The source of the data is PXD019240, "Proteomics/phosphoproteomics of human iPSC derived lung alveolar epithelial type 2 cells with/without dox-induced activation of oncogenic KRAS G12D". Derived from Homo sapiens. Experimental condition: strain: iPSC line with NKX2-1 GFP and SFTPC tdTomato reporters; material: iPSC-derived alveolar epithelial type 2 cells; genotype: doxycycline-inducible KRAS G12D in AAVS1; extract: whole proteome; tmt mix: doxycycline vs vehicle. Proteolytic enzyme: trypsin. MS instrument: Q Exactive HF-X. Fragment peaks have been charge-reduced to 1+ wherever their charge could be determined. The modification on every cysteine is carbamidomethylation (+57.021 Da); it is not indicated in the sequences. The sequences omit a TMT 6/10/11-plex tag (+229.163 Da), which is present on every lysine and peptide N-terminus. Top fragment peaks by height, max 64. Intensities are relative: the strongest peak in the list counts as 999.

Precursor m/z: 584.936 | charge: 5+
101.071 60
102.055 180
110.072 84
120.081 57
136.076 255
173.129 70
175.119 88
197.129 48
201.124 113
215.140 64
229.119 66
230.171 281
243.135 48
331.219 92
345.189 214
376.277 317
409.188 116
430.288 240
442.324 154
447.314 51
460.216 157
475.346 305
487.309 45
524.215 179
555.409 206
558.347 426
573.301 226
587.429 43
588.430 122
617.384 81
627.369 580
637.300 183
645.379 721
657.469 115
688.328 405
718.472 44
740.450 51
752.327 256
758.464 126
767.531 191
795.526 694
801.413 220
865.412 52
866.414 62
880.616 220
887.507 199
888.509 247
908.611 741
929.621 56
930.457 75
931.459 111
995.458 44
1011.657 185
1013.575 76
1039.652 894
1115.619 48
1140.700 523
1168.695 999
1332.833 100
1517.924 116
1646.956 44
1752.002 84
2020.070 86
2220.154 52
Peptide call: VIIYQEKQGEEEDAEIIVK, probability 99%
Modified residues: only the fixed ones; Formula: C123[13C]12H221N26[15N]3O41; Bond coverage: 12 of 18; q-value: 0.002; Taxon: Homo sapiens; Observed mass: 2919.644 Da; Order not shown by the fragments: V1-I2, Q5-K7, Q8-G9, E12-D13, A14-E15
Matched peaks: imm. Q (101.071); imm. E (102.055); imm. Y (136.076); cleaved tag (230.171); y1 (376.277); b2 (442.324); y2 (475.346); b3 (555.409); y3 (588.430); b4 (718.472); b11++ (888.509); b7 (1332.833); b9 (1517.924); b10 (1646.956); b13 (2020.070); b15 (2220.154)